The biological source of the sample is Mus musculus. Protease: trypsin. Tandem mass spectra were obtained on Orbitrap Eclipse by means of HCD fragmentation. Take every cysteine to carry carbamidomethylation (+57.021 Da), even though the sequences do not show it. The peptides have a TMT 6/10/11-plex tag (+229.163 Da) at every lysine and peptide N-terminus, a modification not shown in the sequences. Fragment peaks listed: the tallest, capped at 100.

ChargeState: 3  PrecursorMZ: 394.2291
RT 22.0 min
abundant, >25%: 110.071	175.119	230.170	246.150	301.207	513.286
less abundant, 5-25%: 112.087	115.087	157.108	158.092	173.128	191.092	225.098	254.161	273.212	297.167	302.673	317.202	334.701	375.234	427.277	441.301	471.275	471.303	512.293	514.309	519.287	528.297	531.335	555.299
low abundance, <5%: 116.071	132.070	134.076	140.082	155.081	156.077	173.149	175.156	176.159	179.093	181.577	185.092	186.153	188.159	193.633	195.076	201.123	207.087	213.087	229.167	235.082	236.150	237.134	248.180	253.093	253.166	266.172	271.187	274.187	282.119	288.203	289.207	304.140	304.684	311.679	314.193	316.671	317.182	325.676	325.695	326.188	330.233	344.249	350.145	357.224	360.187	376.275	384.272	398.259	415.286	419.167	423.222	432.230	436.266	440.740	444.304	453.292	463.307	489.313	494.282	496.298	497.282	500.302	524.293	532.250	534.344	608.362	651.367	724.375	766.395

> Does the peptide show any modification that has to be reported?
Nope.

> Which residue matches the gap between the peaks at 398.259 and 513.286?
The separation is 115.027, consistent with aspartate (D) at residue mass 115.027.

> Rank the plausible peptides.
APDHSLRR
Confidence: confident, 99%

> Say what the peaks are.
immonium H 110.071 | immonium R-NH3 112.087 | y1-H2O 157.108 | y1-NH3 158.092 | internal SL-CO 173.128 | y1 175.119 | internal PD-CO 185.092 | internal SL 201.123 | internal HS-H2O 207.087 | internal PD 213.087 | internal HS 225.098 | tag ion 230.170 | internal DH 253.093 | y4++ 266.172 | a1 273.212 | b1 301.207 | y2-NH3 314.193 | b4-H2O++ 316.671 | b4++ 325.676 | y5-H2O++ 325.695 | y5-NH3++ 326.188 | y5++ 334.701 | internal PDH 350.145 | internal SLR 357.224 | b5-H2O++ 360.187 | b2 398.259 | y3-NH3 427.277 | y7-NH3++ 432.230 | y7++ 440.740 | y3 444.304 | internal HSLR 494.282 | b3 513.286 | y4-NH3 514.309 | y4 531.335 | y5-NH3 651.367 | y6-NH3 766.395

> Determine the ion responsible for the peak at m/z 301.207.
That peak, m/z 301.207, is b1: the first residue (A), charge 1+.

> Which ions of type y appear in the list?
y1, y3, y4, y5 and y7.

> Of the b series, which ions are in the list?
b1, b2, b3 and b4.

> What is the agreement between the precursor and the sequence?
The expected m/z is 394.2298, making the error -1.8 ppm.